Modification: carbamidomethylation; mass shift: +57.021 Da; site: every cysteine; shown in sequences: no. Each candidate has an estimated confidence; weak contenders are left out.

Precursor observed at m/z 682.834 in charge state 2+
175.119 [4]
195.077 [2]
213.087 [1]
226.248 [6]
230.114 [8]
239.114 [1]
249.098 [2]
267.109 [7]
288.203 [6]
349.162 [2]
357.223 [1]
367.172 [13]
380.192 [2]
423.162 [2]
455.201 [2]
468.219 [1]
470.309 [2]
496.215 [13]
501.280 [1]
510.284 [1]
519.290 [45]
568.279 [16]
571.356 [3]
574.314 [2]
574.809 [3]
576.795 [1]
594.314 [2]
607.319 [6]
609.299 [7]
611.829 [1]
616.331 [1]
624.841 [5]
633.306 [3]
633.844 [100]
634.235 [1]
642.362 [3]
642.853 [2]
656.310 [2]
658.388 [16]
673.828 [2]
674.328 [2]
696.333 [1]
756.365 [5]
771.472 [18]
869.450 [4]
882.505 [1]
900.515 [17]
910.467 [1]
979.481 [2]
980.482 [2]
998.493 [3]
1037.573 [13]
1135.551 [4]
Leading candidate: TQHEISTIS(ph)LR
Reliability: 0.98
Modifications: phosphorylation on S9 | Calculated mass: 1363.6497 Da | Explained intensity: 84% | Bonds covered: 8 of 10
Peak assignments:
y1 175.119
b2-NH3 213.087
b2 230.114
int. HE-CO 239.114
int. HE-H2O 249.098
int. HE 267.109
y2 288.203
b3-H2O 349.162
y3-H3PO4 357.223
b3 367.172
int. HEI 380.192
y3 455.201
a4 468.219
y4-H3PO4 470.309
b4 496.215
y9-H3PO4++ 519.290
y5-H3PO4 571.356
b5 609.299
precursor-H3PO4++ 633.844
y6-H3PO4 658.388
precursor-H2O++ 673.828
precursor-H2O++ 13C 674.328
b6 696.333
y6 756.365
y7-H3PO4 771.472
y7 869.450
y8-H3PO4 900.515
b8 910.467
b9-H3PO4 979.481
y8-H2O 980.482
y8 998.493
y9-H3PO4 1037.573
y9 1135.551

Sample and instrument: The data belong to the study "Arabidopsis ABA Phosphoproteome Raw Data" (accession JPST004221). The biological source of the sample is Arabidopsis thaliana. Phosphopeptides enriched by HAMMOC (hydroxy acid-modified metal oxide chromatography); label-free quantification by data-dependent acquisition on a Q Exactive. The sample was digested using trypsin. Acquisition: HCD on Q Exactive.